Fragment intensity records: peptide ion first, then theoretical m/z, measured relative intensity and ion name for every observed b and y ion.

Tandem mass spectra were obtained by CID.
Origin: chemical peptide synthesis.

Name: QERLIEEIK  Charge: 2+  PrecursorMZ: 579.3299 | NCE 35
260.1969	420	y2
389.2395	80	y3
449.7351	60	b7++
450.7793	80	y7++
506.2771	40	b8++
515.3006	20	y8++
518.2820	60	y4
640.3777	80	b5
769.4203	220	b6
898.4629	999	b7
900.5513	40	y7
1011.5469	380	b8
1029.5939	20	y8

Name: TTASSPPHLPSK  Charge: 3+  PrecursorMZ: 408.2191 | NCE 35
203.1026	70	b2
388.2267	999	y7++
390.1878	20	b8++
431.7427	30	y8++
475.2587	60	y9++
510.7773	360	y10++
561.3011	20	y11++

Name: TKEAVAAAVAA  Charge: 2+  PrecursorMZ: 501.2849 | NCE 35
161.0921	200	y2
230.1499	50	b2
260.1605	70	y3
300.6712	20	b6++
331.1976	150	y4
359.1925	10	b3
371.7083	70	b8++
402.2347	110	y5
421.2425	619	b9++
430.2296	70	b4
456.7611	999	b10++
473.2718	290	y6
529.2980	380	b5
572.3402	50	y7
600.3351	200	b6
643.3774	10	y8
671.3723	320	b7
742.4094	300	b8
772.4199	40	y9
841.4778	639	b9
912.5149	30	b10

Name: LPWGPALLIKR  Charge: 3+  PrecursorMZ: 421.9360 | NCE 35
211.1441	91	b2
265.1947	30	y4++
303.2139	30	y2
397.2234	30	b3
405.7816	91	y7++
416.2980	91	y3
434.2924	212	y8++
527.3320	999	y9++
529.3820	61	y4
575.8584	424	y10++
622.3348	30	b6
735.4188	30	b7

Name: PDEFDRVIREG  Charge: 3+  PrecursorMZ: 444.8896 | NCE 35
213.0870	70	b2
342.1296	30	b3
361.1830	20	y3
365.2219	270	y6++
380.6667	50	b6++
422.7354	70	y7++
430.2009	30	b7++
474.2671	30	y4
496.2696	290	y8++
560.7909	689	y9++
573.3355	40	y5
604.2249	40	b5
618.3044	999	y10++